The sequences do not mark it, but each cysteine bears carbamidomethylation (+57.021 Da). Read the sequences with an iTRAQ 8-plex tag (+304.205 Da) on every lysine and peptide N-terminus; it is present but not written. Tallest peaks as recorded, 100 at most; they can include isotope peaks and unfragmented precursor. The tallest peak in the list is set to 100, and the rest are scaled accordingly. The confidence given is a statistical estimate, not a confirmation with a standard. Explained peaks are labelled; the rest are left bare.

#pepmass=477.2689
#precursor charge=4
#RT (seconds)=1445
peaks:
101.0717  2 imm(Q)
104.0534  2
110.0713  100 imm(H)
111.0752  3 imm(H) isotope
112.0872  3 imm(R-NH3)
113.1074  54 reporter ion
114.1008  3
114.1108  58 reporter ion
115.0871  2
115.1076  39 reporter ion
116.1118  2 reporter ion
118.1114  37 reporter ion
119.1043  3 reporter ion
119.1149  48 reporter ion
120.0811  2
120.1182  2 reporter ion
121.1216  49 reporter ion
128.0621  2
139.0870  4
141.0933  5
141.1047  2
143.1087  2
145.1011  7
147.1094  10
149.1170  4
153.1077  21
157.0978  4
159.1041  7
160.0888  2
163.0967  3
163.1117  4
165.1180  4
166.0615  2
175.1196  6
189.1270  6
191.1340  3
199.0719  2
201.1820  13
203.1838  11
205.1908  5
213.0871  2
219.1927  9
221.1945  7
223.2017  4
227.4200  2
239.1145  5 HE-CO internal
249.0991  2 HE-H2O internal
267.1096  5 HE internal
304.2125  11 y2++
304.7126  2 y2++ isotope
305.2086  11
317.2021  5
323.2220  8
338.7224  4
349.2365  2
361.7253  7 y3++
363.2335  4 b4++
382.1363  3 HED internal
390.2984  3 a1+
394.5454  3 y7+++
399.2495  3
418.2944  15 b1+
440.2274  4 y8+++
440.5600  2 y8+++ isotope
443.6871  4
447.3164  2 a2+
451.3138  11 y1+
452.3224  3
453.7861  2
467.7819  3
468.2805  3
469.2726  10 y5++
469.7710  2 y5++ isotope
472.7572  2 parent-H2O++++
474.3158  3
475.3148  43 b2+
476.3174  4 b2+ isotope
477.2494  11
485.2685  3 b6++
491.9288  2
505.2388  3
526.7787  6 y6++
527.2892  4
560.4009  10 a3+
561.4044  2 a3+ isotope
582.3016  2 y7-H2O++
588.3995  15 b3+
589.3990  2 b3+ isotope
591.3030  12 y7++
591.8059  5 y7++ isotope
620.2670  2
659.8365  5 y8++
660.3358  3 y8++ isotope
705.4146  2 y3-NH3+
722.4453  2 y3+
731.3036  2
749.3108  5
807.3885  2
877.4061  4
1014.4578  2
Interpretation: LGIHEDSQN(deam)RK (confident, 99%)
Modified residues: deamidation on N9
Monoisotopic mass: 1905.0529 Da
Matched intensity: 71%
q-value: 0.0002
Observed mass: 1905.046 Da

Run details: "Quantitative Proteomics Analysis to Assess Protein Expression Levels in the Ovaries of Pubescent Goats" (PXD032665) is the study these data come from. In terms of species, the sample is from Capra hircus. Sample conditions: strain: Anhui white goat; material: ovary; itraq mix: prepubertal and pubertal ovaries. enzyme=trypsin. Data acquired on Q Exactive HF.